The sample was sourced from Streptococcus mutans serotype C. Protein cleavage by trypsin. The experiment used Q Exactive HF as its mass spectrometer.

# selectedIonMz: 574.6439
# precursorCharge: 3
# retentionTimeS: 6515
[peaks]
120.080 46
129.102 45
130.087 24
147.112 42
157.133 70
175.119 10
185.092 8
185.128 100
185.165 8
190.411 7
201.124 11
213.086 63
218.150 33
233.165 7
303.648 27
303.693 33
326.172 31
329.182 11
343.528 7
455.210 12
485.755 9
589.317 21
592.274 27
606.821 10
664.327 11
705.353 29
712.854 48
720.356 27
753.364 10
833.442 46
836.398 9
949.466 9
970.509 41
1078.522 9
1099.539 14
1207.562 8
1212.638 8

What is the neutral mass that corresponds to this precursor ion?
1720.910 Da, the result of (m/z minus 1.00728) times 3.

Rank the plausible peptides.
LALPDIEHLMLEEAK
Match probability: 99%

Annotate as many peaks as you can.
147.112 is y1, 218.150 is y2, 589.317 is y5, 720.356 is y6, 833.442 is y7, 970.509 is y8, 485.755 is y8++, 1099.539 is y9, 1212.638 is y10, 606.821 is y10++, 664.327 is y11++, 712.854 is y12++, 185.128 is b2, 129.102 is y1-H2O, 130.087 is y1-NH3, 201.124 is y2-NH3, 329.182 is y3-H2O, 157.133 is a2, 185.092 is internal-PD-CO, 213.086 is internal-PD, 326.172 is internal-LPD, 455.210 is internal-PDIE, 592.274 is internal-PDIEH, 705.353 is internal-PDIEHL

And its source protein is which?
Gfo/Idh/MocA family oxidoreductase (IGS65_001655, A0AAX1K433), residues 268 to 282.

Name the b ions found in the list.
b2.

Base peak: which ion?
The peak at m/z 185.128 is the ion b2, which here means the first 2 residues (LA), charge 1+.